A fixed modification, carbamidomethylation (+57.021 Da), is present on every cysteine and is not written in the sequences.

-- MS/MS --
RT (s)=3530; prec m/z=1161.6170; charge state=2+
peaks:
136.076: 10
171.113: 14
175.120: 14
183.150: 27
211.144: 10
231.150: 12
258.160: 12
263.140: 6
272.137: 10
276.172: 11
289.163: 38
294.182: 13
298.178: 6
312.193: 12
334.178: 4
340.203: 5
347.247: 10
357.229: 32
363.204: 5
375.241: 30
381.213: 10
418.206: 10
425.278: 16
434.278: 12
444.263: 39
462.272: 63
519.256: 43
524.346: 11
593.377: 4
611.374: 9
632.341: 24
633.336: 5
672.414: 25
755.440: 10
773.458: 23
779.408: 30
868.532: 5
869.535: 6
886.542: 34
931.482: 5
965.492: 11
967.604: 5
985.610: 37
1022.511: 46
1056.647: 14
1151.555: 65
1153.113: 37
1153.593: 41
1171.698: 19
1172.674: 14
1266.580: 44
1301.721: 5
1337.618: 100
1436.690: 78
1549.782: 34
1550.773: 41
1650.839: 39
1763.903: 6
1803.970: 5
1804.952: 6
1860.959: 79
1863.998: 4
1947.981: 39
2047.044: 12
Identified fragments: 175.120 = y1 +R, 289.163 = y2 +N, 418.206 = y3 +E, 519.256 = y4 +T, 632.341 = y5 +I, 779.408 = y6 +F, 965.492 = y7 +W, 1022.511 = y8 +G, 1151.555 = y9 +E, 1266.580 = y10 +D, 1337.618 = y11 +A, 1436.690 = y12 +V, 1549.782 = y13 +L, 1763.903 = y15 +LT, 1860.959 = y16 +P, 1947.981 = y17 +S, 2047.044 = y18 +V, 276.172 = b2 +KF, 375.241 = b3 +V, 462.272 = b4 +S, 672.414 = b6 +PL, 773.458 = b7 +T, 886.542 = b8 +L, 985.610 = b9 +V, 1056.647 = b10 +A, 1803.970 = b16, 272.137 = y2-NH3, 258.160 = b2-H2O, 357.229 = b3-H2O, 444.263 = b4-H2O, 755.440 = b7-H2O, 868.532 = b8-H2O, 967.604 = b9-H2O, 347.247 = a3, 434.278 = a4, 1153.113 = precursor-NH3²⁺, 171.113 = VA internal, 183.150 = PL-CO internal, 211.144 = PL internal, 294.182 = PLT-H2O internal, 298.178 = SPL internal, 312.193 = PLT internal, 334.178 = FVS internal, 425.278 = PLTL internal, 524.346 = PLTLV internal, 869.535 = b8-H2O M+1, 1550.773 = y13 M+1
Proposed sequence: KFVSPLTLVADEGWFITENR
Certainty: 0.99
Modifications: none; Error: +6.0 ppm; Cleavages seen: 18 of 19; Source protein: Glycerophosphocholine cholinephosphodiesterase ENPP6 (ENPP6, Q6UWR7); Organism: Homo sapiens; Residues whose order the peaks leave open: K1-F2

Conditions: Taxonomy: Homo sapiens. Peptide fragmentation: HCD.